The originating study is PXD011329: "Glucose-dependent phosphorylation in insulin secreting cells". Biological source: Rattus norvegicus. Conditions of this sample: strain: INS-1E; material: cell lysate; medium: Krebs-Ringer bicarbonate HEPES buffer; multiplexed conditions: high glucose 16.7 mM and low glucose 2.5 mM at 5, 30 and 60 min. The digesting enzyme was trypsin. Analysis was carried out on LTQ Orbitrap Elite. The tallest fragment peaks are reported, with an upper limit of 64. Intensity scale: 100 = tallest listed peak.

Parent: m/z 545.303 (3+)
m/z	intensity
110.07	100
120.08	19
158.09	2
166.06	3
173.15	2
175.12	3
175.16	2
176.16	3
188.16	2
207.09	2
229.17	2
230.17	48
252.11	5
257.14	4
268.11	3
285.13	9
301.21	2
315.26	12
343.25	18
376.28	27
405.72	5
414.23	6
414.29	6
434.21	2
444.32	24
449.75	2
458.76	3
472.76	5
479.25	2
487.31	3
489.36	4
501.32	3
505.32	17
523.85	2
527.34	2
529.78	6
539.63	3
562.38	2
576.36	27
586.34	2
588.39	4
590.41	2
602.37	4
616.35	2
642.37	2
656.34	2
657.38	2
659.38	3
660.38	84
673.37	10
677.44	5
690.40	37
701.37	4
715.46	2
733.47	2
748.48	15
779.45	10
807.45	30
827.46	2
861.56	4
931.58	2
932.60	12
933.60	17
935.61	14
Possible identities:
#1 [+229.1629]-LTTDFHNAEK[+229.1629] [secure]
Calculated mass: 1632.8877 Da
Share of listed intensity explained: 74%
From protein: Transferrin receptor protein 1 (Tfrc, Q99376)
Precursor neutral mass: 1632.887 Da
Residues whose order the peaks leave open: T2-D4
Labelled peaks:
110.07 imm. H
120.08 imm. F
230.17 cleaved tag
252.11 HN internal
257.14 FH-CO internal
285.13 FH internal
315.26 a1
343.25 b1
376.28 y1
405.72 y5-NH3++
414.23 y5++
472.76 b6++
479.25 y6-NH3++
487.31 y2-H2O
505.32 y2
527.34 b3-H2O
529.78 b7++
539.63 precursor-NH3+++
576.36 y3
642.37 b4-H2O
660.38 b4
673.37 y4-NH3
690.40 y4
779.45 a5
807.45 b5
827.46 y5